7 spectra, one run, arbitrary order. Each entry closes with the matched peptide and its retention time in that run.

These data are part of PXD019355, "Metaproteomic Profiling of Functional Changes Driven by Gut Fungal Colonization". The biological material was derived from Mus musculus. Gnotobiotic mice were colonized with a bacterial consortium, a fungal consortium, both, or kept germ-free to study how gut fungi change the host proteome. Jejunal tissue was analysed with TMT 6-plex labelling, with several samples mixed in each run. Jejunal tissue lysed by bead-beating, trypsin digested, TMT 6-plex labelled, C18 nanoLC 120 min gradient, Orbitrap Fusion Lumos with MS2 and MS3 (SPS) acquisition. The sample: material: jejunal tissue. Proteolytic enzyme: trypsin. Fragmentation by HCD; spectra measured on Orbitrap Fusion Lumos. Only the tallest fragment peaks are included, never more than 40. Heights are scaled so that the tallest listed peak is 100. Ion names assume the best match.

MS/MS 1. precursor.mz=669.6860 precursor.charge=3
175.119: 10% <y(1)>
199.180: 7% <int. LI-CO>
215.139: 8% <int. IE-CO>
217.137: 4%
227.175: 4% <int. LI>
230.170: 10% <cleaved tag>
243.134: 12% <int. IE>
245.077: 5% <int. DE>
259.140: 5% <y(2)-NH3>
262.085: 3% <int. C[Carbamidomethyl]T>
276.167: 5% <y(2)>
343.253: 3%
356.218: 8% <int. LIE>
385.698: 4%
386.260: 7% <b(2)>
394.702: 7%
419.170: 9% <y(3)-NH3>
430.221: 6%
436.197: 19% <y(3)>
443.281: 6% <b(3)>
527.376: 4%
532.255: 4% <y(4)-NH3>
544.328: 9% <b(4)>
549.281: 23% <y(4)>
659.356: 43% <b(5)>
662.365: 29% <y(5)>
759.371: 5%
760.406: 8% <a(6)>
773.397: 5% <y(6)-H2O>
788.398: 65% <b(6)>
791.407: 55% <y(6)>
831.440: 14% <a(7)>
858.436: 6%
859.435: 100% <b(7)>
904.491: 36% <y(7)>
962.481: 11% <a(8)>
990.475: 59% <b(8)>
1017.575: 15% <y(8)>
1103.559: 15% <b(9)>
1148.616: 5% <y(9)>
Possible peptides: {"[TMT6plex]-GVGTDEAMLIEILC[Carbamidomethyl]TR": "near certain"}
tR = 123.3 min

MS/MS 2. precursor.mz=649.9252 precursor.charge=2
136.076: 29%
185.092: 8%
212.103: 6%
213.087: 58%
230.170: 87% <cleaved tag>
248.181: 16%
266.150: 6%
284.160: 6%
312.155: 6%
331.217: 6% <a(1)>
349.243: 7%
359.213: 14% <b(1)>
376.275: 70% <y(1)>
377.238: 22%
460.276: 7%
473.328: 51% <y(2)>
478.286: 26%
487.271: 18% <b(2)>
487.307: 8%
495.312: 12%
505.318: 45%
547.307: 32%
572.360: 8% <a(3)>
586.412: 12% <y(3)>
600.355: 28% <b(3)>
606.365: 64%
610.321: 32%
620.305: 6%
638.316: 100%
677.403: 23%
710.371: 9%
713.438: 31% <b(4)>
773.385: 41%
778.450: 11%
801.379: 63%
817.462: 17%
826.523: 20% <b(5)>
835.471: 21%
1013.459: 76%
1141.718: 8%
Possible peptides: {"[TMT6plex]-EQLILPK[TMT6plex]": "near certain"}
Likely interfering peptide: [TMT6plex]-FTC[Carbamidomethyl]YPDVGTATEK[TMT6plex], 3+, precursor 649.67. Ions: 478.286 b(2) | 505.318 y(2) | 606.365 y(3) | 638.316 b(3) | 677.403 y(4) | 778.450 y(5) | 801.379 b(4) | 835.471 y(6) | 1013.459 b(6)
tR = 79.6 min

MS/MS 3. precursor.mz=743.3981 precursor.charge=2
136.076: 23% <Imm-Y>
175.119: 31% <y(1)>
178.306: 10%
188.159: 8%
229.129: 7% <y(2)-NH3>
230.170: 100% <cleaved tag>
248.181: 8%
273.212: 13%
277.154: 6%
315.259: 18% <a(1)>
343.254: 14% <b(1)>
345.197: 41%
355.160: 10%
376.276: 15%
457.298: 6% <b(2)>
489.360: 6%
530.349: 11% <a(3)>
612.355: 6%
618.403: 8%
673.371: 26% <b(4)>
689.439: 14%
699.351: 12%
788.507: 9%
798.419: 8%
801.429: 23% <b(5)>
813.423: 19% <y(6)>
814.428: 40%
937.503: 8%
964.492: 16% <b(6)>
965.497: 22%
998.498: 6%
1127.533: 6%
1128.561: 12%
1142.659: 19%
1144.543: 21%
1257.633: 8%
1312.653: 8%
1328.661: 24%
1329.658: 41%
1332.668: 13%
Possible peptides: {"[TMT6plex]-INTDQYYLAR": "near certain"}
tR = 69.1 min

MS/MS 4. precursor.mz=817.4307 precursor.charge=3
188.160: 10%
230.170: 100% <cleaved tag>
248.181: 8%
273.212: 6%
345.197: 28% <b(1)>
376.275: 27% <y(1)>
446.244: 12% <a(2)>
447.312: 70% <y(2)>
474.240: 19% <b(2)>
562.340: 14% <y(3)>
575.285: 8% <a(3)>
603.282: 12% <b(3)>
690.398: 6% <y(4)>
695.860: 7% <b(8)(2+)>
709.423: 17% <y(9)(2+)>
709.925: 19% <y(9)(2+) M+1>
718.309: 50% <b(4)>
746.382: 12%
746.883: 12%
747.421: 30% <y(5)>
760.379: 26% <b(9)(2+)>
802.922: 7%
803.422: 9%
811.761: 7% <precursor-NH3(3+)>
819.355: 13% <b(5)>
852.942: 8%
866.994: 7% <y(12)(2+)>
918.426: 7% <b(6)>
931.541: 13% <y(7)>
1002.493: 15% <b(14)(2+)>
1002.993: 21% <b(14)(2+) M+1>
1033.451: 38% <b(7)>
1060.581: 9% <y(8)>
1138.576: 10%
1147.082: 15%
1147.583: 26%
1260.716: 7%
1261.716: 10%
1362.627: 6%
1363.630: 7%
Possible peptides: {"[TMT6plex]-DEEDTVDK[TMT6plex]ELAGQDAK[TMT6plex]": "near certain"}
tR = 62.4 min

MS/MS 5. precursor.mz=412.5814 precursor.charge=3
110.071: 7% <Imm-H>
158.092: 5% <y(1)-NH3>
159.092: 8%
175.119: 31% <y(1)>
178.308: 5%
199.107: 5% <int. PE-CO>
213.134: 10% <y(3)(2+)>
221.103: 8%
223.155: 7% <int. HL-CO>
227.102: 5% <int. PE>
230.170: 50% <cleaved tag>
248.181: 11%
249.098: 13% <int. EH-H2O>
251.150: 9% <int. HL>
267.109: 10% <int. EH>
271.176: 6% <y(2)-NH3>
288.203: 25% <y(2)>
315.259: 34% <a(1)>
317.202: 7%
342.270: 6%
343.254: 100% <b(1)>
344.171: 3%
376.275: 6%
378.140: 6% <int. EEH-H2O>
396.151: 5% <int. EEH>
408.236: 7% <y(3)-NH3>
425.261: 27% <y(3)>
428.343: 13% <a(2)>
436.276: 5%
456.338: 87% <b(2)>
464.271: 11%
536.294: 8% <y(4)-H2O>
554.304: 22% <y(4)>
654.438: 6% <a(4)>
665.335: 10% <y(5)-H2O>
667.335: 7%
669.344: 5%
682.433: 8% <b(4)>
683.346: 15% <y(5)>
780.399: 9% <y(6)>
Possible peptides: {"[TMT6plex]-LLPEEHLR": "near certain"}
tR = 53.2 min

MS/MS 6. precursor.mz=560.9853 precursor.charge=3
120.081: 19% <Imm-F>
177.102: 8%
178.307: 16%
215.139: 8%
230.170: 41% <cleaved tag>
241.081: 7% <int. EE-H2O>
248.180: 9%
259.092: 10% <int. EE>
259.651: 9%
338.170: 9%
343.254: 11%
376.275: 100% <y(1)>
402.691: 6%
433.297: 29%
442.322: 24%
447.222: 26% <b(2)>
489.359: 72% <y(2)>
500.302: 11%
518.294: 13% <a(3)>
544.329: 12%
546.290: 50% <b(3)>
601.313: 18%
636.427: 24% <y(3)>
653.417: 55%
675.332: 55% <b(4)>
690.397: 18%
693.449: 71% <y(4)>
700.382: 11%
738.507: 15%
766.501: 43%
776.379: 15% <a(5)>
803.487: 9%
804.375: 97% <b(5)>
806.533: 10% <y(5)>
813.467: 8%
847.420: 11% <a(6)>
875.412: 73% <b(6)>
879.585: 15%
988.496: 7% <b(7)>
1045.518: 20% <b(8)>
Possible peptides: {"[TMT6plex]-GC[Carbamidomethyl]VEEALGFLK[TMT6plex]": "near certain"}
tR = 109.0 min

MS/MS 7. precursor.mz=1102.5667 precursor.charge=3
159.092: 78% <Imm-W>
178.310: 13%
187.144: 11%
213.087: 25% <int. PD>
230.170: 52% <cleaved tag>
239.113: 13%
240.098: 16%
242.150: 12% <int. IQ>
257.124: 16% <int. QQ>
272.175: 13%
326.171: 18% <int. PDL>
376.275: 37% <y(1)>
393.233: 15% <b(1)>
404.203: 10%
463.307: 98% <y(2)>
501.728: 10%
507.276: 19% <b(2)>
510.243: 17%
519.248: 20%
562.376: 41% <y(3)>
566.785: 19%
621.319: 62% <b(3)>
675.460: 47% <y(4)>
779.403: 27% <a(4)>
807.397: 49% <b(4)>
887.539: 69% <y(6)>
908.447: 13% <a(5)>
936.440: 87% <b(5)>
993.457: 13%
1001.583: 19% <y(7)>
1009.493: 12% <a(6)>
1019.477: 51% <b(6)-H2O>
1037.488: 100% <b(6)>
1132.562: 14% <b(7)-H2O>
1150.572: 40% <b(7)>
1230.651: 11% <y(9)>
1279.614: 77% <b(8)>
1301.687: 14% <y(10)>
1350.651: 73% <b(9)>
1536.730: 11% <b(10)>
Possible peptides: {"[TMT6plex]-YNNWETIEAWIQQVANDNPDLVSK[TMT6plex]": "near certain"}
tR = 131.2 min